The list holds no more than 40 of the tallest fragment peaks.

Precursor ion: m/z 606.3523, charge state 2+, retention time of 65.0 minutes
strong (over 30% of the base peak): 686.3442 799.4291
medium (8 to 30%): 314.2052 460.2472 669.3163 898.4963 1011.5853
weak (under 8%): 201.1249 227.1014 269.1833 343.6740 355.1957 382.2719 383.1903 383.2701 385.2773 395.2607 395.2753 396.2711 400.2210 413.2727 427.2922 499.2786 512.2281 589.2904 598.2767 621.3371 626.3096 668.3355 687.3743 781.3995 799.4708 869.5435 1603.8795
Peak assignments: 460.2472 y4 | 589.2904 y5 | 686.3442 y6 | 343.6740 y6++ | 799.4291 y7 | 400.2210 y7++ | 898.4963 y8 | 1011.5853 y9 | 201.1249 b2 | 314.2052 b3 | 413.2727 b4 | 668.3355 y6-H2O | 669.3163 y6-NH3 | 395.2607 b4-H2O | 385.2773 a4 | 227.1014 int. PE | 383.1903 int. PEGV
First choice: SLLVLPEGVER, probability 99%
Error: -1.7 ppm
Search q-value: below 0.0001
Residues whose order the peaks leave open: S1-L2, G8-R11

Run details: For digestion, trypsin was used. Run on timsTOF Pro.